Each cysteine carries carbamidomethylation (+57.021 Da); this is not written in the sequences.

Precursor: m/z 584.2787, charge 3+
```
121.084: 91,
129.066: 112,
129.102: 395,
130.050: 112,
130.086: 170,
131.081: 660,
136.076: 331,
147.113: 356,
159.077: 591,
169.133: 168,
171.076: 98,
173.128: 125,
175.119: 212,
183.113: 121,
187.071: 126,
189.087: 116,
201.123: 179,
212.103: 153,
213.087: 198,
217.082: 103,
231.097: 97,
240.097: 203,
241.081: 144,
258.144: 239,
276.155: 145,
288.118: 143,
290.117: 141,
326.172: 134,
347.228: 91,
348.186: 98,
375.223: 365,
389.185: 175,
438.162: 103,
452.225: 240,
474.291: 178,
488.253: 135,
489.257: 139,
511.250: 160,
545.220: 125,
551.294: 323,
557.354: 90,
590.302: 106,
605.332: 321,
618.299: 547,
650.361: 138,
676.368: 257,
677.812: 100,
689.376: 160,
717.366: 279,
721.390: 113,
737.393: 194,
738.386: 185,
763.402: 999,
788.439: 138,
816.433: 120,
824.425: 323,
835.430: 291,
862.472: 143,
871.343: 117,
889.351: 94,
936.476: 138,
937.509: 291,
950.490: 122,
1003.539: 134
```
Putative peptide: SAEQEGEGTVSAMVVEK
Reliability: almost certain, 99%
Mods: none
Elemental formula: C71H119N19O30S
Cleavages seen: 11 of 16
Residues whose order the peaks leave open: S1-A2, Q4-E5, G6-T9
Peak assignments: 763.402 y7+, 131.081 a2+, 159.077 b2+, 129.102 y1-H2O+, 375.223 y3+, 147.113 y1+, 605.332 y5+, 676.368 y6+, 258.144 y2-H2O+, 474.291 y4+, 389.185 int. VSAM, 130.086 y1-NH3+, 276.155 y2+, 862.472 y8+, 288.118 b3+, 290.117 int. SAM, 545.220 b5+, 871.343 b9-H2O+, 889.351 b9+

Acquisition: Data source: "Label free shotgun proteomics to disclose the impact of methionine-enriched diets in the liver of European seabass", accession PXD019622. Sample species: Dicentrarchus labrax. Sample details: material: liver; time: 85 days of feeding. Proteolytic enzyme: trypsin. The peptides were measured on Q Exactive.